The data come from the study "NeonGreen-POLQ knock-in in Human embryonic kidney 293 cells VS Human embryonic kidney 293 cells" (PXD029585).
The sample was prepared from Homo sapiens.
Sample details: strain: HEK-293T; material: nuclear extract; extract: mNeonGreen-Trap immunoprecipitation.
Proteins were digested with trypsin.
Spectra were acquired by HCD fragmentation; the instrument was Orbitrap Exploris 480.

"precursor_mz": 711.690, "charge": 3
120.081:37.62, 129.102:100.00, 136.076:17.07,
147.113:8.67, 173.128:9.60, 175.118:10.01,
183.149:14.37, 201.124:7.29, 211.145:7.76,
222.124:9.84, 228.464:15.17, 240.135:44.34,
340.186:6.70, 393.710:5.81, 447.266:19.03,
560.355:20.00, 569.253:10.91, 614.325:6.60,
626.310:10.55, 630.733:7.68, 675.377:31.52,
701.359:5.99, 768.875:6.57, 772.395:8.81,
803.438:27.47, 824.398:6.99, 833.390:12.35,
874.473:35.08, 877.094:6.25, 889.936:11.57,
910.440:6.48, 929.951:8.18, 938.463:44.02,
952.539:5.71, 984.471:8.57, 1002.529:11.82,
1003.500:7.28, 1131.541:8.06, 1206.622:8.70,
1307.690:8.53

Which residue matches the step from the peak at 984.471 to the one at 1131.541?
A residue mass of 147.068, that of phenylalanine (F), matches the observed gap of 147.070.

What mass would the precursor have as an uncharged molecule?
2132.048 Da, obtained as 3 × (m/z − 1.00728).

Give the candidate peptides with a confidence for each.
EKPLENDTGFQAQDISGRK
Reliability: very strong, 99%

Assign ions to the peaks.
129.102	y1-18
240.135	b2-18
938.463	y17(2+)
120.081	imm(F)
874.473	y8
675.377	y6
803.438	y7
560.355	y5
447.266	y4
183.149	internal PL-28
833.390	y15(2+)
1002.529	y9
889.936	y16(2+)
569.253	internal PLEND
173.128	internal IS-28
1206.622	y11
147.113	y1
984.471	b9
929.951	y17-17(2+)
1131.541	b10
211.145	internal PL
201.124	internal IS
824.398	y15-18(2+)
340.186	internal PLE
768.875	y14(2+)
393.710	y7-17(2+)

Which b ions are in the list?
b9 and b10.

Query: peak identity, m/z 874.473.
That's y8 at m/z 874.473, in other words the last 8 residues (AQDISGRK), charge 1+.